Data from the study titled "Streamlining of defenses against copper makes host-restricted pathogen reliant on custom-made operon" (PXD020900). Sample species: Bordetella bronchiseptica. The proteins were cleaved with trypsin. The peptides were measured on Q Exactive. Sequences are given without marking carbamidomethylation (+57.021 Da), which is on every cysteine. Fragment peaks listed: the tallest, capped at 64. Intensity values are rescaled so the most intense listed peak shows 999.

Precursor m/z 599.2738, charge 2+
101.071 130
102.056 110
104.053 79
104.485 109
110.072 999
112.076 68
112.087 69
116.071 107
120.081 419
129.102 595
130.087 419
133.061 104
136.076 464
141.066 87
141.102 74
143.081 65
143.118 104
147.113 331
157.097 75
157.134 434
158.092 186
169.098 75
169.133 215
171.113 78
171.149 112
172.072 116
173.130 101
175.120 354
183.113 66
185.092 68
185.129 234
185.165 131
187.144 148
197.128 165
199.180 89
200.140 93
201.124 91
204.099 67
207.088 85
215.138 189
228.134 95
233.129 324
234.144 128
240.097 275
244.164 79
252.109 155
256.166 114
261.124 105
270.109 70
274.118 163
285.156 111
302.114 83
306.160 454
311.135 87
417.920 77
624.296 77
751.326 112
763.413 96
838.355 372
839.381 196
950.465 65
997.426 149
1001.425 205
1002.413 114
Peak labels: 104.053 Imm-M, 112.087 Imm-R-NH3, 136.076 Imm-Y, 158.092 y1-NH3, 169.133 a2, 175.120 y1, 197.128 b2, 306.160 y2, 751.326 y6, 838.355 y7, 1001.425 y8
Call: VPYSACVDMR - 99%
Formula: C50H80N14O16S2; Calculated monoisotopic mass: 1196.5318 Da; Precursor mass error: +1.0 ppm; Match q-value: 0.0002; Source protein: NMT1/THI5-like protein (L490_4793, A0ABR4RFM1); Location: 352-361; Organism: Bordetella bronchiseptica; Precursor neutral mass: 1196.533 Da; Order not fixed by the main ion series: V1-P2, A5-D8